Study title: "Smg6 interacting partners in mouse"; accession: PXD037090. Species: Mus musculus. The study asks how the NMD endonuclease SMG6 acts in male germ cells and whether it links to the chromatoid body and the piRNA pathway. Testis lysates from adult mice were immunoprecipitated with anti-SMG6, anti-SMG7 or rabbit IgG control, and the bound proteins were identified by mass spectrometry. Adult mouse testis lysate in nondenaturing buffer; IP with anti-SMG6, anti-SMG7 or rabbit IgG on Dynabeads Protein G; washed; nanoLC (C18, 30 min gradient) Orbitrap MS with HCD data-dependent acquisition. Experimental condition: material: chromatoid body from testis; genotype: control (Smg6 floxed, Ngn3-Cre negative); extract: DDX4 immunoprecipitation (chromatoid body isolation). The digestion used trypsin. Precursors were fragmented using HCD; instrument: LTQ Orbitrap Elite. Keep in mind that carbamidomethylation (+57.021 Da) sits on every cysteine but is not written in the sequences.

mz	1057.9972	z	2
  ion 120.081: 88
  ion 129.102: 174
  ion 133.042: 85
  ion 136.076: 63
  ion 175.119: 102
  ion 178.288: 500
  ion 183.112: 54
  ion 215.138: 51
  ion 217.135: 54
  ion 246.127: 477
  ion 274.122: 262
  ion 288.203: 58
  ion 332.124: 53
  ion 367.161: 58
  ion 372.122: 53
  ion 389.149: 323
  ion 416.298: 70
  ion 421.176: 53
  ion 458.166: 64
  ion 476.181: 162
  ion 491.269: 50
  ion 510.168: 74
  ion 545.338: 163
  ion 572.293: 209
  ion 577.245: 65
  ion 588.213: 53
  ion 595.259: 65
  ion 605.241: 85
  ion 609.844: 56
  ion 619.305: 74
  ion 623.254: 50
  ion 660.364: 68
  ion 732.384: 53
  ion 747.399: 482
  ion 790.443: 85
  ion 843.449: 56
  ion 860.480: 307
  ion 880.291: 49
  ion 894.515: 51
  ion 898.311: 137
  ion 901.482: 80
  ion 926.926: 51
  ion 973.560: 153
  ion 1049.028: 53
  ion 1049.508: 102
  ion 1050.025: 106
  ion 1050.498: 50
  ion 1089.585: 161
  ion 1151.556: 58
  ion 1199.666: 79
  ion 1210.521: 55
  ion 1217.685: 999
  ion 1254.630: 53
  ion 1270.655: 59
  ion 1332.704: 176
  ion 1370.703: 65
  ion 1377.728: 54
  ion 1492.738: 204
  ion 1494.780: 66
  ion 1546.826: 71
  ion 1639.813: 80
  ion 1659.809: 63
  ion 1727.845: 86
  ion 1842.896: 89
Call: CLDSFCDPFLISDELRK (confidence 0.99)
Mass error: -0.7 ppm | Intensity explained: 60% | Bonds covered: 12 of 16 | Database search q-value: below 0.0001 | Protein match: Cilia- and flagella-associated protein 300 (Cfap300, Q8CC70) | Residues: 129-145 | Taxon: Mus musculus | Order not fixed by the main ion series: C1-L2, P8-F9, L15-K17
Peak labels:
| m/z | ion |
|---|---|
| 1217.685 | y(10)+ |
| 747.399 | y(6)+ |
| 246.127 | a(2)+ |
| 389.149 | b(3)+ |
| 860.480 | y(7)+ |
| 274.122 | b(2)+ |
| 1492.738 | y(12)+ |
| 1332.704 | y(11)+ |
| 129.102 | y(1)-H2O+ |
| 545.338 | y(4)+ |
| 476.181 | b(4)+ |
| 973.560 | y(8)+ |
| 898.311 | b(7)+ |
| 120.081 | immonium F |
| 605.241 | b(5)-H2O+ |
| 133.042 | a(1)+ |
| 1639.813 | y(13)+ |
| 1199.666 | y(10)-H2O+ |
| 510.168 | internal-DSFC |
| 416.298 | y(3)+ |
| 660.364 | y(5)+ |
| 458.166 | b(4)-H2O+ |
| 843.449 | y(7)-NH3+ |
| 623.254 | b(5)+ |
| 880.291 | b(7)-H2O+ |